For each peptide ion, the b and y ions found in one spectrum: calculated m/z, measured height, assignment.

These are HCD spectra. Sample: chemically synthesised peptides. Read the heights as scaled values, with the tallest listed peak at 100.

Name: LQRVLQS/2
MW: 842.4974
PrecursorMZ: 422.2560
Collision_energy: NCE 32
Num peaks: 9
106.050 27 y(1)
234.108 14 y(2)
242.150 18 b(2)
398.251 46 b(3)
497.319 83 b(4)
602.362 30 y(5)
610.404 100 b(5)
730.421 35 y(6)
738.462 22 b(6)

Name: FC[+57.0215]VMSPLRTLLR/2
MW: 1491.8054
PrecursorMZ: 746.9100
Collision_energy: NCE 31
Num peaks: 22
175.119 100 y(1)
288.203 6 y(2)
308.106 86 b(2)
407.175 58 b(3)
434.790 10 y(7) 2+
478.306 11 y(8) 2+
502.335 10 y(4)
538.215 5 b(4)
543.826 5 y(9) 2+
546.770 4 b(9) 2+
593.360 17 y(10) 2+
603.312 2 b(10) 2+
625.247 4 b(5)
673.376 15 y(11) 2+
868.573 6 y(7)
955.605 4 y(8)
991.485 5 b(8)
1086.645 6 y(9)
1092.533 4 b(9)
1185.714 3 y(10)
1205.617 7 b(10)
1318.701 43 b(11)

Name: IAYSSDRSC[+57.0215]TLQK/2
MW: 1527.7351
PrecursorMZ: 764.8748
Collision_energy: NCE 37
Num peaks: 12
147.113 73 y(1)
185.128 100 b(2)
275.171 38 y(2)
880.416 24 b(8)
892.467 26 y(7)
1094.526 29 y(9)
1141.494 51 b(10)
1181.558 79 y(10)
1254.578 42 b(11)
1344.621 52 y(11)
1382.637 33 b(12)
1415.658 23 y(12)

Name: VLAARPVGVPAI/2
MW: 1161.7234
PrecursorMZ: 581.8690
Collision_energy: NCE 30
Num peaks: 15
132.102 5 y(1)
203.139 4 y(2)
213.160 10 b(2)
284.197 2 b(3)
300.192 73 y(3)
432.277 5 b(9) 2+
480.803 4 b(10) 2+
511.335 5 b(5)
707.456 2 b(7)
764.478 10 b(8)
808.504 1 y(8)
863.546 100 b(9)
879.541 4 y(9)
950.578 24 y(10)
1031.636 7 b(11)

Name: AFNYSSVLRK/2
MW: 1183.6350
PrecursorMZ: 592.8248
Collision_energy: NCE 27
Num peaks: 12
147.113 14 y(1)
219.113 70 b(2)
303.214 10 y(2)
333.156 70 b(3)
416.298 12 y(3)
483.772 33 y(8) 2+
496.219 9 b(4)
515.366 13 y(4)
602.398 46 y(5)
689.430 100 y(6)
852.494 39 y(7)
966.537 31 y(8)

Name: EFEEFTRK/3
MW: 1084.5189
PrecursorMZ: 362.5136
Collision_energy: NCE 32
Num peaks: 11
147.113 36 y(1)
202.634 9 y(3) 2+
276.169 87 y(4) 2+
277.118 13 b(2)
303.214 36 y(2)
340.690 9 y(5) 2+
404.262 100 y(3)
405.211 6 y(6) 2+
551.330 98 y(4)
680.373 34 y(5)
809.415 9 y(6)

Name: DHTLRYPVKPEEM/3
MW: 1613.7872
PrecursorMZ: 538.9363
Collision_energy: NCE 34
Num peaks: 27
150.058 45 y(1)
253.093 100 b(2)
279.101 5 y(2)
312.167 17 b(5) 2+
354.141 10 b(3)
393.698 16 b(6) 2+
415.210 3 y(7) 2+
442.225 13 b(7) 2+
467.225 2 b(4)
491.759 28 b(8) 2+
505.196 31 y(4)
555.806 4 b(9) 2+
574.792 3 y(9) 2+
604.333 4 b(10) 2+
623.326 7 b(5)
631.334 12 y(10) 2+
633.291 8 y(5)
668.854 5 b(11) 2+
681.858 57 y(11) 2+
732.360 2 y(6)
733.375 6 b(12) 2+
750.387 1 y(12) 2+
786.389 8 b(6)
829.412 5 y(7)
982.510 12 b(8)
992.476 1 y(8)
1110.605 6 b(9)

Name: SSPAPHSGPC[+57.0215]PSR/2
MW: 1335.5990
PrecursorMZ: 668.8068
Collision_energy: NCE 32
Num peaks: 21
175.071 5 b(2)
175.119 5 y(1)
272.124 6 b(3)
343.161 9 b(4)
359.204 7 y(3)
449.203 15 y(8) 2+
497.730 100 y(9) 2+
533.248 6 y(10) 2+
577.273 4 b(6)
581.775 73 y(11) 2+
616.287 10 y(5)
625.291 8 y(12) 2+
664.305 3 b(7)
673.309 21 y(6)
721.326 2 b(8)
760.341 40 y(7)
897.400 13 y(8)
978.410 1 b(10)
994.452 55 y(9)
1065.489 9 y(10)
1162.542 7 y(11)

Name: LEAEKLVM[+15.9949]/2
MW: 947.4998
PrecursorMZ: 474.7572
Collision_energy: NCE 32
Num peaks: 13
166.053 49 y(1)
243.134 62 b(2)
265.122 20 y(2)
314.171 5 b(3)
378.206 14 y(3)
443.214 2 b(4)
506.301 27 y(4)
571.309 21 b(5)
635.343 16 y(5)
684.393 7 b(6)
706.380 100 y(6)
783.461 3 b(7)
835.423 33 y(7)

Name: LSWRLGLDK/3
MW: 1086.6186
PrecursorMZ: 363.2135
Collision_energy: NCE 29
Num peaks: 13
147.113 56 y(1)
201.123 7 b(2)
262.140 40 y(2)
351.219 4 y(6) 2+
375.224 3 y(3)
432.245 9 y(4)
444.259 32 y(7) 2+
487.775 100 y(8) 2+
543.304 6 b(4)
545.329 10 y(5)
701.430 14 y(6)
713.409 29 b(6)
887.510 2 y(7)